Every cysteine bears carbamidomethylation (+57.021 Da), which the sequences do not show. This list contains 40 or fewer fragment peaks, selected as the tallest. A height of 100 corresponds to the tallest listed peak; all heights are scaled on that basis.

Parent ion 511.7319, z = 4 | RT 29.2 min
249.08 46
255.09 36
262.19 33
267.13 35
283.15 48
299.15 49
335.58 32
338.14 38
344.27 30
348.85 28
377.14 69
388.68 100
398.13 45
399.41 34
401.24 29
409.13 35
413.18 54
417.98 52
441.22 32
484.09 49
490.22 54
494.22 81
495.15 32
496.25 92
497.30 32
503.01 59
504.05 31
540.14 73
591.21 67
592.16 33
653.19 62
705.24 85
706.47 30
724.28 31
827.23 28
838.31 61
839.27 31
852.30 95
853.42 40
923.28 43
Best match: EHMNTTFDKIDSESAYR
Reliability: 0.90
Theoretical neutral mass: 2042.9004 Da; Error: -0.9 ppm; Backbone bonds with an ion: 6 of 16; Source protein: Protein LiaH (liaH, O32201); Position in protein: 149-165; Measured neutral mass: 2042.898 Da; Order not shown by the fragments: E1-H2, N4-I10, D11-E13, Y16-R17
Labelled peaks:
249.08 46 ?
255.09 36 ?
262.19 33 ?
267.13 35 b2
283.15 48 ?
299.15 49 ?
335.58 32 ?
338.14 38 y2
344.27 30 ?
348.85 28 b6-H2O++
377.14 69 ?
388.68 100 ?
398.13 45 b3
399.41 34 ?
401.24 29 ?
409.13 35 y3
413.18 54 ?
417.98 52 ?
441.22 32 ?
484.09 49 ?
490.22 54 ?
494.22 81 ?
495.15 32 ?
496.25 92 y4
497.30 32 y4 isotope
503.01 59 ?
504.05 31 ?
540.14 73 ?
591.21 67 ?
592.16 33 ?
653.19 62 ?
705.24 85 ?
706.47 30 ?
724.28 31 ?
827.23 28 y7
838.31 61 ?
839.27 31 ?
852.30 95 ?
853.42 40 ?
923.28 43 ?

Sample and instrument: The origin of the sample is Bacillus subtilis subsp. subtilis NCIB 3610 = ATCC 6051 = DSM 10. The sample: strain: NCIB 3610; material: pellicle biofilm cells; time: 32 h. The digesting enzyme was trypsin. Precursor fragmentation: HCD. Fragment m/z values are accurate only to about 0.5.